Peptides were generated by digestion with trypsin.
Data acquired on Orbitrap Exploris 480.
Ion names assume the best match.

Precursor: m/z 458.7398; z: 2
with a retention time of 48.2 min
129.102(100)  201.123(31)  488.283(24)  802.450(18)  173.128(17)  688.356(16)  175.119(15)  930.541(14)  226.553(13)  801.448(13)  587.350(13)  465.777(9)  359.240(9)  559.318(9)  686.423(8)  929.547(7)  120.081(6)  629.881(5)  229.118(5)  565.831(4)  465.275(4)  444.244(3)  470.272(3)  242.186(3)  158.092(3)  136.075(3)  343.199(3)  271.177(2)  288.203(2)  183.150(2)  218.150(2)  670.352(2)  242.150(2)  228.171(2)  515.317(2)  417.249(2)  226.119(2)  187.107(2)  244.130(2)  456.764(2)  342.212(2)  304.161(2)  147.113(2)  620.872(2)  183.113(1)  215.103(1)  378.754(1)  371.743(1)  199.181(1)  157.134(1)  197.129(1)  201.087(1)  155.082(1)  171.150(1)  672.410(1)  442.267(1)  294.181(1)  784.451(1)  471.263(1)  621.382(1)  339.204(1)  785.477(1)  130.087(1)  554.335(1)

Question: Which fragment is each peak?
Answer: 158.092 y(1)-17; 175.119 y(1); 201.123 a(2); 229.118 b(2); 304.161 y(2); 417.249 y(3); 470.272 y(4)-18; 488.283 y(4); 559.318 y(5); 670.352 y(6)-18; 688.356 y(6); 801.448 y(7)

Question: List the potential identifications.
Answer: DIEAALER, probability 0.99
Probable co-eluting peptide: IKTVKDVVEAIR, charge 3, m/z 457.62; its peaks: 242.186 b(2); 288.203 y(2); 359.240 y(3); 587.350 y(5); 686.423 y(6); 929.547 y(8)